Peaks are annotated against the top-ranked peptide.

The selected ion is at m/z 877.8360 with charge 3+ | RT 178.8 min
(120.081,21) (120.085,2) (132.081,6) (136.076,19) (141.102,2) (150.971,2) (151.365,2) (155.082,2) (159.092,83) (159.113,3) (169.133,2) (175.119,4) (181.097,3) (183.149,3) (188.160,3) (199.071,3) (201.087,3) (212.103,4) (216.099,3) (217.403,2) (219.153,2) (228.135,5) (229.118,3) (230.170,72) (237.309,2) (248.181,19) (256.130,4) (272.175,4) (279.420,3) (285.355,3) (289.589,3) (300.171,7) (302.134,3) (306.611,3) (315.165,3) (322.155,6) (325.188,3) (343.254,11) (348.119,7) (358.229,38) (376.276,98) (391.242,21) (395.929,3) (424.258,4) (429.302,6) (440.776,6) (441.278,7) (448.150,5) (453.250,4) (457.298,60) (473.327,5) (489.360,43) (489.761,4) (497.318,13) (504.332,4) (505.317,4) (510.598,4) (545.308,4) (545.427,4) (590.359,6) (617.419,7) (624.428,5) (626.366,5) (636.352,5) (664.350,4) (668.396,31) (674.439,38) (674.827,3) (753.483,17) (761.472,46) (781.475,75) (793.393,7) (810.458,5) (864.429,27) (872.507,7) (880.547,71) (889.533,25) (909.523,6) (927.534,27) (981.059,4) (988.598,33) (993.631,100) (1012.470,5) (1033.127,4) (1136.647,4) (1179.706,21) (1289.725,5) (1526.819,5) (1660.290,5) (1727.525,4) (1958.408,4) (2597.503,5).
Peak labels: 376.276 y1; 489.360 y2; 617.419 y3; 674.439 y4; 761.472 y5; 889.533 y6; 988.598 y7; 1289.725 y10; 358.229 b1; 457.298 b2; 668.396 b5; 781.475 b6; 880.547 b7; 993.631 b8; 1179.706 b9; 872.507 y6-NH3; 1526.819 b12-H2O; 429.302 a2; 753.483 a6; 155.082 internal PG; 212.103 internal PGG; 216.099 internal QS; 228.135 internal VQ; 272.175 internal LW-CO; 300.171 internal LW; 302.134 internal DSV; 315.165 internal VQS; 325.188 internal PGGL; 424.258 internal PGGLV; 136.076 imm(Y); 159.092 imm(W); 230.170 whole tag
What it could be:
1. (tmt)-QVPGGLVLWYDSVVQSGQLK(tmt) - 99%
Modifications: a TMT 6/10/11-plex tag on the N-terminus and a TMT 6/10/11-plex tag on K20; Share of listed intensity explained: 73%; Bond coverage: 15 of 19; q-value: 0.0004; Protein match: Cytosolic endo-beta-N-acetylglucosaminidase (ENGASE, Q8NFI3); Residues: 262-281; Observed mass: 2630.486 Da

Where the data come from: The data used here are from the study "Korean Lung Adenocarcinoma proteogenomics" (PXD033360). The biological material was derived from Homo sapiens. Sample details: material: lung tissue; clinical group: never-smoker lung adenocarcinoma without EGFR or ALK alteration; extract: tryptic peptides, high-pH reversed-phase fraction, global proteome; fraction: 20. Digestion enzyme: trypsin. Fragmentation by HCD; spectra measured on Q Exactive.